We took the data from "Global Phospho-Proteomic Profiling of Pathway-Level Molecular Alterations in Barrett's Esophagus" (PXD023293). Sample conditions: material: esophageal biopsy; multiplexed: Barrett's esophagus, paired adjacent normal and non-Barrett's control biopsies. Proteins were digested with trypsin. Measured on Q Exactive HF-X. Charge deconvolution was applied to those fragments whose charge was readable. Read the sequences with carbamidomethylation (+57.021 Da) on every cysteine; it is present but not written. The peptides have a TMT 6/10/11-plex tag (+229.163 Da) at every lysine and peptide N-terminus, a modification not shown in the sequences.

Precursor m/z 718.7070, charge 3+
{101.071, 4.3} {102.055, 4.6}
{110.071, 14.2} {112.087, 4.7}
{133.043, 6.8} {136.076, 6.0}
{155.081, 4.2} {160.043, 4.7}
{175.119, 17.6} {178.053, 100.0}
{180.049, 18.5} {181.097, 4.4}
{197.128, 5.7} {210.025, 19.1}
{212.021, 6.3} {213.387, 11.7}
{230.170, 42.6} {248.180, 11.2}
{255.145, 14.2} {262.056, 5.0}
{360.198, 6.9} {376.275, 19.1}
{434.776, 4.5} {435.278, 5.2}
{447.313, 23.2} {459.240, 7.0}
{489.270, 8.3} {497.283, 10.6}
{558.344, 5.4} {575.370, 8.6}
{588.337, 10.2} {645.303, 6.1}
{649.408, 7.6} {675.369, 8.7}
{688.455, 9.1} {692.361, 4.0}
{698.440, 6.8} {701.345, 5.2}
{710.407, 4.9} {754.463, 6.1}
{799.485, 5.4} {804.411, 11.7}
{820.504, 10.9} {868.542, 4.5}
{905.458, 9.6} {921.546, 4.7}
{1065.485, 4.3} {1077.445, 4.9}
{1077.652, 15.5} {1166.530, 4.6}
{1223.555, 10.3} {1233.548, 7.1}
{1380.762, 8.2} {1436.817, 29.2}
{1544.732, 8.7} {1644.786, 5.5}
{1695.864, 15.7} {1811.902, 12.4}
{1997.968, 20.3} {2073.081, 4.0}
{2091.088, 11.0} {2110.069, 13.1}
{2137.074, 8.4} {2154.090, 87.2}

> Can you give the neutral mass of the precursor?
The neutral mass is 2153.099 Da, from (m/z − 1.00728) × 3.

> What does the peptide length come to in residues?
Number of residues: 18.

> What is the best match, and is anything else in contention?
NDGEESTDRTPLLPGAPR - very high, 99%

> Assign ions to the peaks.
mz,ion
102.055,imm E
112.087,imm R-NH3
175.119,y1
230.170,tag ion
255.145,y2-NH3
459.240,b2
497.283,y5
645.303,b4
820.504,y8
921.546,y9
1077.445,b8
1077.652,y10
1233.548,b9
1380.762,y13
1544.732,b12
1695.864,y16
1811.902,b15
2154.090,precursor

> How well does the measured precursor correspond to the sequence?
The m/z calculates to 718.7045, so the error is +3.5 ppm.

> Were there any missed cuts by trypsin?
1: after R9.